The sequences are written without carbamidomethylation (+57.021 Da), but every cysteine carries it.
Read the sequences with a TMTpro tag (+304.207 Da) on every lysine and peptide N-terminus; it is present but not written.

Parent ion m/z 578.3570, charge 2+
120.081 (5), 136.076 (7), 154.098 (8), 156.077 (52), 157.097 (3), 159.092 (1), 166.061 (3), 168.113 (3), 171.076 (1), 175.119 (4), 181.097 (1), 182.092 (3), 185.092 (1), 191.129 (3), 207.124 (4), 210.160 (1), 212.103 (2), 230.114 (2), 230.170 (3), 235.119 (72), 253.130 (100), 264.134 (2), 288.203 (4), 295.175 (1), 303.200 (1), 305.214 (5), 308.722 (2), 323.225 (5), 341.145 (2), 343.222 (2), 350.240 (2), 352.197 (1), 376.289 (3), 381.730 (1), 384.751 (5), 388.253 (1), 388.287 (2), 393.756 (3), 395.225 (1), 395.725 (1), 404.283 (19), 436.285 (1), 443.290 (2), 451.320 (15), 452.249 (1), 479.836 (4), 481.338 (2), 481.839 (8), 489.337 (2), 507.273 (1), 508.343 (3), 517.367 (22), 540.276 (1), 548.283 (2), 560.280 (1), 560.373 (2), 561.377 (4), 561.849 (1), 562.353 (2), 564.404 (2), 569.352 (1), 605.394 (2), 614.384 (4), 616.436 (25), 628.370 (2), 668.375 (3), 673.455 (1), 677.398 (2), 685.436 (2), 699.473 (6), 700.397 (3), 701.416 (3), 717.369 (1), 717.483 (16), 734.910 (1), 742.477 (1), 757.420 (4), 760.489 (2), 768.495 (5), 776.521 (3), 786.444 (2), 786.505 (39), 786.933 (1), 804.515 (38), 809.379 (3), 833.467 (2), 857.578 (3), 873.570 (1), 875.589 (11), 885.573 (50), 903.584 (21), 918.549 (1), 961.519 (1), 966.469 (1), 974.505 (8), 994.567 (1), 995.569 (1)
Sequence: VLVTSVPH
Confidence in the match: almost certain
Runners-up: none close
Calculated mass: 1154.6984 Da
Error: +0.9 ppm
Intensity explained: 70%
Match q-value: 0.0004
Stretches of unproven order: none
Annotated peaks:
156.077: y1
253.130: y2
352.197: y3
540.276: y5
404.283: b1
517.367: b2
616.436: b3
717.483: b4
804.515: b5
903.584: b6
235.119: y2-H2O
699.473: b4-H2O
786.505: b5-H2O
885.573: b6-H2O
376.289: a1
776.521: a5
875.589: a6
569.352: p-H2O^2+
305.214: intact tag

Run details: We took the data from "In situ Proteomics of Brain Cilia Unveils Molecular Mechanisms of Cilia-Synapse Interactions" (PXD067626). This one is from Mus musculus. Streptavidin bead enrichment of biotinylated proteins, on-bead trypsin digestion, TMTpro labelling, pooling, high-pH reversed-phase fractionation (6 or 12 fractions); nanoLC on Accucore C18 with FAIMS on Orbitrap Exploris 480 or Ascend, HCD MS2. Recorded for this sample: extract: streptavidin-enriched biotinylated proteins; fraction: fraction 7. Proteolysis was carried out with trypsin. For these spectra the fragmentation method was HCD.